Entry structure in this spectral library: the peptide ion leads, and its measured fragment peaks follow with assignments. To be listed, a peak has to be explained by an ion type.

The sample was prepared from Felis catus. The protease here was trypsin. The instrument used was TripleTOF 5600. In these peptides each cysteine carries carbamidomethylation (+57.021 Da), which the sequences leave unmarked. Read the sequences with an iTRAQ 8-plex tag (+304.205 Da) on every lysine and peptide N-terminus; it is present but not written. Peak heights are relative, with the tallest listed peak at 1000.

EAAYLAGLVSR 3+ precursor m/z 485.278
136.08 (972) immonium Y
158.09 (285) y1-NH3
175.12 (781) y1
245.12 (246) y2-NH3
305.21 (296) tag ion
361.21 (114) y3
434.25 (720) b1
474.30 (156) y4
505.29 (858) b2
531.32 (560) y5
576.32 (1000) b3
602.37 (275) y6
715.43 (198) y7
739.39 (495) b4
Estimated confidence: almost certain, 99%

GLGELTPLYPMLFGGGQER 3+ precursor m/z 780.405
136.08 (1000) immonium Y
175.12 (790) y1
305.21 (425) tag ion
362.23 (560) b1
447.31 (229) a2
475.32 (363) b2
603.28 (560) y6
603.30 (248) y16 3+
661.38 (498) b4
750.34 (641) y7
774.45 (406) b5
857.51 (343) b6-H2O
863.45 (439) y8
875.51 (536) b6
994.46 (478) y9
1085.65 (425) b8
1091.52 (944) y10
Estimated confidence: highly likely, 90%

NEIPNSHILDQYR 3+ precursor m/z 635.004
110.07 (167) immonium H
136.08 (62) immonium Y
175.12 (90) y1
305.21 (124) tag ion
419.26 (153) b1
466.24 (174) y3
520.30 (53) a2
548.30 (371) b2
661.39 (87) b3
694.34 (120) y5
710.38 (1000) b10-H2O 2+
807.42 (213) y6
944.49 (43) y7
1242.65 (49) y10
Estimated confidence: almost certain, 99%